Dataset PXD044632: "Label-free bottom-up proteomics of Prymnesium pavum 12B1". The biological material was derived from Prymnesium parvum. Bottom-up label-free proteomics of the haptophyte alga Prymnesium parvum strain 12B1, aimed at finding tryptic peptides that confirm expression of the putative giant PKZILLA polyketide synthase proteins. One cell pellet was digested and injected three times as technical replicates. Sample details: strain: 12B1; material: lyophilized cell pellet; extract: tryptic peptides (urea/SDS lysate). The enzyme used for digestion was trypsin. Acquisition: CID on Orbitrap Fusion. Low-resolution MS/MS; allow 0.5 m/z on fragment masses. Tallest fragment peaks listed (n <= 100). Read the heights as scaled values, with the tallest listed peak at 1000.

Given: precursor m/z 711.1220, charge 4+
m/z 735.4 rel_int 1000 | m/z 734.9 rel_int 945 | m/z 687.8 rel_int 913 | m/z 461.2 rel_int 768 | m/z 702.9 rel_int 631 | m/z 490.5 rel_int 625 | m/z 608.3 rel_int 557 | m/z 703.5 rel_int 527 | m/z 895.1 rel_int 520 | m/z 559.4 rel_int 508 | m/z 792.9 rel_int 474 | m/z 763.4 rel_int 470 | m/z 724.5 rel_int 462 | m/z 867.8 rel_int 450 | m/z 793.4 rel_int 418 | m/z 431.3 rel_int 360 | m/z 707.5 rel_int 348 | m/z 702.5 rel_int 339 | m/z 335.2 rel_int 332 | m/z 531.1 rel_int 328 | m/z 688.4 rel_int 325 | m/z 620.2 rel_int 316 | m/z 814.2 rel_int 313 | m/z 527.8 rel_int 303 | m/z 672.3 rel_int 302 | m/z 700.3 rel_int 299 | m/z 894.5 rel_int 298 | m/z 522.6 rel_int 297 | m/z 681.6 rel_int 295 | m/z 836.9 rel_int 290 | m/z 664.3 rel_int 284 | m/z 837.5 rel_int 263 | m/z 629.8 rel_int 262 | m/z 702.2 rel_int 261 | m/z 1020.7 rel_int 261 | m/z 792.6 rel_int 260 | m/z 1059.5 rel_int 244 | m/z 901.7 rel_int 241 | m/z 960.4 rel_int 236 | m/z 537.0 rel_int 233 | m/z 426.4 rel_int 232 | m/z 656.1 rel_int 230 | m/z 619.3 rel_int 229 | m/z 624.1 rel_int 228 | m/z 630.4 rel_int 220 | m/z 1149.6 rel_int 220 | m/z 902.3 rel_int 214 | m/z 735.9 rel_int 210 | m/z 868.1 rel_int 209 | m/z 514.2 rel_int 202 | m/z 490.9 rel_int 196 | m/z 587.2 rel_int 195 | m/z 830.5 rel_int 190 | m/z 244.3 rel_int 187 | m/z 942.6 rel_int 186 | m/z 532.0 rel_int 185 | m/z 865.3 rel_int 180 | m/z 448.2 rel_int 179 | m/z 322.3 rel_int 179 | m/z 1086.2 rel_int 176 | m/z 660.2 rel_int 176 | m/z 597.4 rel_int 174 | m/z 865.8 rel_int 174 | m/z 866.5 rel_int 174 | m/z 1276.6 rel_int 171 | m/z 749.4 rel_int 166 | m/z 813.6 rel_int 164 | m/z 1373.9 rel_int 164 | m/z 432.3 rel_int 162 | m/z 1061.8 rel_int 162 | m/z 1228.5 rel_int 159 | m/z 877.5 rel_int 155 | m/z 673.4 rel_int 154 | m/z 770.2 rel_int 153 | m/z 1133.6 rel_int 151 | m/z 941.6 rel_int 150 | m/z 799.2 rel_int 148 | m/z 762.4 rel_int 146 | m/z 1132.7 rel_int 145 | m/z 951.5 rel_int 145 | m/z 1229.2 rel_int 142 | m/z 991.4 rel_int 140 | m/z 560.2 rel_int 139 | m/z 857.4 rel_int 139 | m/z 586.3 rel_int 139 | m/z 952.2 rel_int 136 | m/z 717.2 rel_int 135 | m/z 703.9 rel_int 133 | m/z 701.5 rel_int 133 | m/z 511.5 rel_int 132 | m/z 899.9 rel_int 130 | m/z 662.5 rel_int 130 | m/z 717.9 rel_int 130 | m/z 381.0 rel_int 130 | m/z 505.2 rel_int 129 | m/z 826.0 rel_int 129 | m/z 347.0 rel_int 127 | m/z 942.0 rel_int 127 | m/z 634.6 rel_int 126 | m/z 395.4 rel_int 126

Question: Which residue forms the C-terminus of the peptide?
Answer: Arginine, i.e. R.

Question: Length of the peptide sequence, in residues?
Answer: The peptide is 26 residues long.

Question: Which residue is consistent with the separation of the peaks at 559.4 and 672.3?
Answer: A difference of 112.9 is observed; it matches leucine or isoleucine (L/I), residue mass 113.1.

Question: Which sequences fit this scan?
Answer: LKPGYIPGDLGFDPLGLKPEDPAEFR 99%

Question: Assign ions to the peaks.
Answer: y2 at 322.3, y5 at 619.3, y8 at 960.4, y13++ at 734.9, y13+++ at 490.5, y16++ at 894.5, y24+++ at 867.8, b5 at 559.4, b6 at 672.3, b10++ at 527.8, b13 at 1373.9, b13++ at 687.8, b17++ at 877.5, b20+++ at 703.5, y4-NH3 at 505.2, b12++ or y11++ at 629.8, y14++ or b15++ at 792.6, b9 or b18++ at 941.6, b5 isotope at 560.2, b6 isotope at 673.4

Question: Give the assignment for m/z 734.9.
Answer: The m/z 734.9 peak is y13++, meaning the last 13 residues (PLGLKPEDPAEFR), charge 2+.

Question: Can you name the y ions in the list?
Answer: y2, y5, y8, y13, y16 and y24.

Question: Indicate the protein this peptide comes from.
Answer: Uncharacterized protein (AB1Y20_004864, A0AB34IYP7), residues 151 to 176; it is shared, with other genes numbering 1.